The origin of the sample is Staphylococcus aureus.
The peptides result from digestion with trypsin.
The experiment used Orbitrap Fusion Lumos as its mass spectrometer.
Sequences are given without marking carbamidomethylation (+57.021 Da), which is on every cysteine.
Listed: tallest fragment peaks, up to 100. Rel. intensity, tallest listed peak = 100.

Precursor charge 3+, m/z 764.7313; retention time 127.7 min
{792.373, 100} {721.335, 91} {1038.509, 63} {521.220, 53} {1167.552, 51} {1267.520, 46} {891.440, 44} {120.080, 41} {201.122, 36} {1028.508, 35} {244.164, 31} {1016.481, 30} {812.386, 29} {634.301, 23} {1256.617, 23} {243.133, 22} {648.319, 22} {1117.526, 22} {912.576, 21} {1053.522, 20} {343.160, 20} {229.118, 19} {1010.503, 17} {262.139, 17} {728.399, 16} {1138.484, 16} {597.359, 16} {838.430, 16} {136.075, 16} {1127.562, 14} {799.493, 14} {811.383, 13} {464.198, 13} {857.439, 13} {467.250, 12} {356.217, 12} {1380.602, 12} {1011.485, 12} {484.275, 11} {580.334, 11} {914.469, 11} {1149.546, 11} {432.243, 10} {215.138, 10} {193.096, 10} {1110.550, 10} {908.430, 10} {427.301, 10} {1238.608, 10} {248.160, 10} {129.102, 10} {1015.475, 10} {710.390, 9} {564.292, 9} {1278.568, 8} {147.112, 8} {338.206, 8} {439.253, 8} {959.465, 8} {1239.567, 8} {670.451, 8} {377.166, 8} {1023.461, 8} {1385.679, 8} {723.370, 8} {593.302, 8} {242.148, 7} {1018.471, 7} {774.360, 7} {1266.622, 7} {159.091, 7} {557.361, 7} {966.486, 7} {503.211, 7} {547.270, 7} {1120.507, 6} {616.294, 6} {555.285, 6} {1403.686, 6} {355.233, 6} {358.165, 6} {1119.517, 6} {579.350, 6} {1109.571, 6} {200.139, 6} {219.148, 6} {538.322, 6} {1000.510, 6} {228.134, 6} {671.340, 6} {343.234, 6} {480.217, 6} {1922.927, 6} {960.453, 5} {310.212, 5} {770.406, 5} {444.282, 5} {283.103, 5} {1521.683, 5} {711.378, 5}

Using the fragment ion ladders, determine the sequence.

A precursor at m/z 764.7313 with charge 3+ means a neutral mass of 2291.172 Da.

Beginning at water plus a proton (19.018), read the y ions from the C-terminus:
y1 147.112: +128.094 = K
y2 244.164: +97.052 = P
y3 343.234: +99.070 = V
y4 444.282: +101.048 = T
y5 557.361: +113.079 = L/I
y6 670.451: +113.090 = L/I
y7 799.493: +129.042 = E
y8 912.576: +113.083 = L/I
The whole peptide (MH+) lies 1379.60 above the last y ion, matching an unassigned stretch

b series, N-terminal end first, starting from the mass of a proton (1.007):
b2 228.134: +227.127 = a gap that could be A + R, or L/I + N, or Q + V
b4 480.217: +252.083 = a gap that could be D + H
b5 593.302: +113.085 = L/I
b7 908.430: +315.128 = a gap that could be E + W
b8 1023.461: +115.031 = D
b9 1138.484: +115.023 = D
b10 1267.520: +129.036 = E
b11 1380.602: +113.082 = L/I

Together the steps give (227.127 Da)(252.083 Da)L(315.128 Da)DDELLELLTVPK, with each open stretch written as its mass. Mass does not tell L from I, so L stands for either.

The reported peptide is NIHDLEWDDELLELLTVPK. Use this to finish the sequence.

NI accounts for the 227.127 gap (calc. 227.127).
HD accounts for the 252.083 gap (calc. 252.086).
EW accounts for the 315.128 gap (calc. 315.122).
Its calculated mass is 2291.169 Da, and the precursor gives 2291.172.

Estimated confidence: secure
Marked peaks: y1-H2O (129.102), y1 (147.112), immonium W (159.091), a2 (200.139), b2 (228.134), y2 (244.164), y3 (343.234), y4 (444.282), b4 (480.217), y5 (557.361), b5 (593.302), y6 (670.451), y7 (799.493), b7 (908.430), y8 (912.576), b16-H2O++ (966.486), b17-NH3++ (1016.481), b8 (1023.461), b9 (1138.484), b10 (1267.520), b11 (1380.602)